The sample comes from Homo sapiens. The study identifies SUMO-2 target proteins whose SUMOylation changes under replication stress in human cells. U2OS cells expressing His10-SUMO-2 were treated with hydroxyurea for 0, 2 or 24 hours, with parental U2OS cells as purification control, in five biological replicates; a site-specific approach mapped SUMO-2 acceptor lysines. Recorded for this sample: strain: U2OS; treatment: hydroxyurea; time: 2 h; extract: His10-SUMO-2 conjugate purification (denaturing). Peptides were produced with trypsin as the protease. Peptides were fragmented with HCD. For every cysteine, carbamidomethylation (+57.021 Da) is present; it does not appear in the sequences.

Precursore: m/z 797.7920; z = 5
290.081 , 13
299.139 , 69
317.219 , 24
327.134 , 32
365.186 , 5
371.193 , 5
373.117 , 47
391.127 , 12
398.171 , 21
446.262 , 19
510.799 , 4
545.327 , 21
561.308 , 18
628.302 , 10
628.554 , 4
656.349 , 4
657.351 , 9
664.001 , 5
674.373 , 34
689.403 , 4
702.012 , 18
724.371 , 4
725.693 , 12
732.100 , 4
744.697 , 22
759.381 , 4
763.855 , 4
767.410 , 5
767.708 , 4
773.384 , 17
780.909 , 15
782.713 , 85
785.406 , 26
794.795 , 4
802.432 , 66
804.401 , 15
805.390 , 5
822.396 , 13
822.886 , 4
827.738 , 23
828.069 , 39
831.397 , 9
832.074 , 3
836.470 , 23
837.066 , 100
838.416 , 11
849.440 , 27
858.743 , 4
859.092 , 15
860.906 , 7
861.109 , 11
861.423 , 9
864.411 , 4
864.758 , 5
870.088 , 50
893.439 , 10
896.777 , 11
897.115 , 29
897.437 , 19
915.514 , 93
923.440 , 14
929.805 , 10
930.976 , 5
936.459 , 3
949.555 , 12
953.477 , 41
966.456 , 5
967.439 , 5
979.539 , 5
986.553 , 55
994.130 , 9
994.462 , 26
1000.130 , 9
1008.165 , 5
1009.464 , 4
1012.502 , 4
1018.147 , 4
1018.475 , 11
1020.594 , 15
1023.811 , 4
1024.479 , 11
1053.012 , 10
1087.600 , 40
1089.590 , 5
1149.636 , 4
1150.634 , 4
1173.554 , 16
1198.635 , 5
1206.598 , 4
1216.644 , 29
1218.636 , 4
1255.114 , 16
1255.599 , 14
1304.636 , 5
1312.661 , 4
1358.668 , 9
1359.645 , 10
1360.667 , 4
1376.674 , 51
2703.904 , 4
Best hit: DNIRLRSSPSFSSLHYQDAGNYVCETALQEVEGLK with an M+1 precursor (very likely, 90%)
Formula: C171H267N49O59S | Calculated monoisotopic mass: 3982.9119 Da | Matched intensity: 57% | Backbone bonds with an ion: 19 of 34 | From protein: CD166 antigen (ALCAM, Q13740) | Location: 369-403 | Precursor neutral mass: 3983.924 Da (M+1 peak)
Fragment matches:
- 317.219: y(3)
- 446.262: y(4)
- 545.327: y(5)
- 674.373: y(6)
- 802.432: y(7)
- 915.514: y(8)
- 986.553: y(9)
- 1087.600: y(10)
- 1216.644: y(11)
- 1376.674: y(12)
- 724.371: b(13)++
- 780.909: b(14)++
- 849.440: b(15)++
- 930.976: b(16)++
- 702.012: b(18)+++
- 725.693: b(19)+++
- 744.697: b(20)+++
- 1173.554: b(21)++
- 782.713: b(21)+++
- 837.066: b(22)+++
- 1304.636: b(23)++
- 870.088: b(23)+++
- 923.440: b(24)+++
- 966.456: b(25)+++
- 1000.130: b(26)+++
- 1023.811: b(27)+++
- 657.351: y(6)-NH3
- 785.406: y(7)-NH3
- 1198.635: y(11)-H2O
- 1358.668: y(12)-H2O
- 1359.645: y(12)-NH3
- 290.081: internal CE
- 371.193: internal LQE
- 373.117: internal CET-H2O
- 391.127: internal CET